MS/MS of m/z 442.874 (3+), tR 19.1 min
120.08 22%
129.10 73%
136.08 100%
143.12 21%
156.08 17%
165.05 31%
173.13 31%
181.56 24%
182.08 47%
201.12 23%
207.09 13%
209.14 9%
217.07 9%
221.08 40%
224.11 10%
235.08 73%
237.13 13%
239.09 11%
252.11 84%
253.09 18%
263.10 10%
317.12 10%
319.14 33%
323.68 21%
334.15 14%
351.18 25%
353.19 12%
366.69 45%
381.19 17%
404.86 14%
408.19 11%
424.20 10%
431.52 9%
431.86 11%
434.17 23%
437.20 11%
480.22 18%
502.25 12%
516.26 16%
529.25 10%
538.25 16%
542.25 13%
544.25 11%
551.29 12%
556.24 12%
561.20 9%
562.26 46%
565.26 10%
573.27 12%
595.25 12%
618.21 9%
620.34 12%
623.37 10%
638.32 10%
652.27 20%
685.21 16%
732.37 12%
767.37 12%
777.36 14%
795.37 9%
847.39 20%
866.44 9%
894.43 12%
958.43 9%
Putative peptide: NHVEDGLKDHY
Certainty: 99%
Modified residues: none
Elemental formula: C57H83N17O20
Theoretical neutral mass: 1325.6000 Da
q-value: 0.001
Observed mass: 1325.600 Da
Order not shown by the fragments: none
Annotated peaks: 136.08 Y immonium | 182.08 y1 | 209.14 int. HV-CO | 224.11 a2 | 235.08 b2-NH3 | 237.13 int. HV | 252.11 b2 | 253.09 int. DH | 319.14 y2 | 334.15 b3-NH3 | 351.18 b3 | 366.69 y6^2 | 381.19 int. KDH | 404.86 y10^3 | 424.20 y7^2 | 434.17 y3 | 437.20 precursor-NH3^3 | 480.22 b4 | 529.25 y9-H2O^2 | 538.25 y9^2 | 544.25 y4-H2O | 562.26 y4 | 573.27 b10^2 | 595.25 b5 | 652.27 b6 | 732.37 y6 | 847.39 y7 | 958.43 y8-H2O

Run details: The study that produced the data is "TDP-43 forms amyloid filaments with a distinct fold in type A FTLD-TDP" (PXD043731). Sample source (organism): Homo sapiens. Sarkosyl-insoluble, pronase-treated TDP-43 filaments dissolved in HFIP, reduced, alkylated, chymotrypsin-digested, STAGE-tip fractionated; nanoLC C18 (HSS T3) on Orbitrap Eclipse, DDA HCD MS2. Peptides were generated by digestion with chymotrypsin. Acquisition details: instrument Orbitrap Eclipse, fragmentation HCD.